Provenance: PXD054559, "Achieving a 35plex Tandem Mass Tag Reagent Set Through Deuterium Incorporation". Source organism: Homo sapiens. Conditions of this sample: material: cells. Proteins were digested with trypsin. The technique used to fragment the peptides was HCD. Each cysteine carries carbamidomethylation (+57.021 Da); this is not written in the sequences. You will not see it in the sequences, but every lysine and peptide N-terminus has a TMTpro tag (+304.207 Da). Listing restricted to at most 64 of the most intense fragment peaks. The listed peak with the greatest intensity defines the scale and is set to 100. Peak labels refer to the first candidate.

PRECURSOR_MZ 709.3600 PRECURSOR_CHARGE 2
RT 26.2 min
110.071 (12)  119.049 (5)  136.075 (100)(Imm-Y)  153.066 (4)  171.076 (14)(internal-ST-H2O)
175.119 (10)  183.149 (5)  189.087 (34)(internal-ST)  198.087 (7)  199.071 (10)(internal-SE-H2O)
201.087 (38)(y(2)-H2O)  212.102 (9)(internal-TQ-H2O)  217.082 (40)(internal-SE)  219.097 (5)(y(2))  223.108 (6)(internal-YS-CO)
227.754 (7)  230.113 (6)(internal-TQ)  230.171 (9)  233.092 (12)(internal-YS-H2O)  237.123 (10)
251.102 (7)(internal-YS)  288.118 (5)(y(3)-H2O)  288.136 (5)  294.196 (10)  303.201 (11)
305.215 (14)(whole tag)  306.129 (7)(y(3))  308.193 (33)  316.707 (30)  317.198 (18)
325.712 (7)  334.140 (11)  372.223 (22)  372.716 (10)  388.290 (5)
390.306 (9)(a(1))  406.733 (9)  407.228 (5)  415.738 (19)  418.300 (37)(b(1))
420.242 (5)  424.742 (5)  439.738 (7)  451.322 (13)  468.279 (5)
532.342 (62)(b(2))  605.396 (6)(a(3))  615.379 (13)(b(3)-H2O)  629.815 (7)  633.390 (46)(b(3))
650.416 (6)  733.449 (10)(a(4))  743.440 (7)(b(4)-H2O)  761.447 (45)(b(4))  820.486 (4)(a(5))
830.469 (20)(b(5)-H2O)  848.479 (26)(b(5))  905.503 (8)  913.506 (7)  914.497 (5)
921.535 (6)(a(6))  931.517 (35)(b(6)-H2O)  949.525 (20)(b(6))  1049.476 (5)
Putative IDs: {"LNTQSTYSEA": "high, 99%"}
Calculated monoisotopic mass: 1416.7057 Da
Mass error: -0.2 ppm
Bond coverage: 8 of 9
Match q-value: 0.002
Measured neutral mass: 1416.705 Da
Order not fixed by the main ion series: E9-A10